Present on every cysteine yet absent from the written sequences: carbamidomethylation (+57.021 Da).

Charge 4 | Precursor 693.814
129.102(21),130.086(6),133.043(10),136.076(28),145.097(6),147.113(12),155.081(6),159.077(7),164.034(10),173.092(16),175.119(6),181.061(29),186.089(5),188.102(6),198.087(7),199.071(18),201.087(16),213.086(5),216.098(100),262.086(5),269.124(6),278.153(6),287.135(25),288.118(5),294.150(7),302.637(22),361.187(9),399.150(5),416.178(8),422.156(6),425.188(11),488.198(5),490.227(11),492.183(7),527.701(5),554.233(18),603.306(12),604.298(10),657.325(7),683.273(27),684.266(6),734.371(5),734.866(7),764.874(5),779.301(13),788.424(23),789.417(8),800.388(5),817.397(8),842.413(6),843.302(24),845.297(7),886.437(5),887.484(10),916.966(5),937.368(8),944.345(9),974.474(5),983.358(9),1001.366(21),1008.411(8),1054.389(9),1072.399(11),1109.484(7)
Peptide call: SQAETGEIKGHYLNATAGTCEEMM[Oxidation]K
Match probability: 50%
Other contenders: SQAETGEIKGHYLNATAGTCEEM[Oxidation]MK, probability 45%
Localization is not certain.
Neutral mass: 2771.227 Da
Peaks accounted for under the best match: [(129.102, "y1-H2O"), (130.086, "y1-NH3"), (133.043, "immonium C(cam)"), (136.076, "immonium Y"), (145.097, "internal-AT-CO"), (147.113, "y1"), (155.081, "internal-AT-H2O"), (159.077, "internal-TG"), (173.092, "internal-AT"), (186.089, "internal-NA"), (188.102, "a2"), (198.087, "b2-H2O"), (199.071, "b2-NH3"), (201.087, "internal-AE"), (216.098, "b2"), (262.086, "internal-TC"), (269.124, "b3-H2O"), (287.135, "b3"), (288.118, "internal-ETG"), (294.150, "y2"), (399.150, "b4-NH3"), (416.178, "b4"), (422.156, "y6^2"), (425.188, "y3"), (492.183, "y8-H2O^2"), (527.701, "y9-H2O^2"), (554.233, "y4"), (683.273, "y5"), (764.874, "b14^2"), (779.301, "y6-CH4SO"), (800.388, "b15^2"), (842.413, "b16-NH3^2"), (843.302, "y6"), (886.437, "b17^2"), (944.345, "y7"), (983.358, "y8-H2O"), (1001.366, "y8"), (1008.411, "y9-CH4SO"), (1054.389, "y9-H2O"), (1072.399, "y9")]

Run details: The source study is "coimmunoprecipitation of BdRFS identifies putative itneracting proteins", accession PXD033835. This one is from Brachypodium distachyon. The sample: material: leaf; health: healthy; extract: co-immunoprecipitation eluate, in-gel trypsin digest. The proteins had been digested by trypsin. Mass spectrometer Q Exactive HF, fragmentation HCD.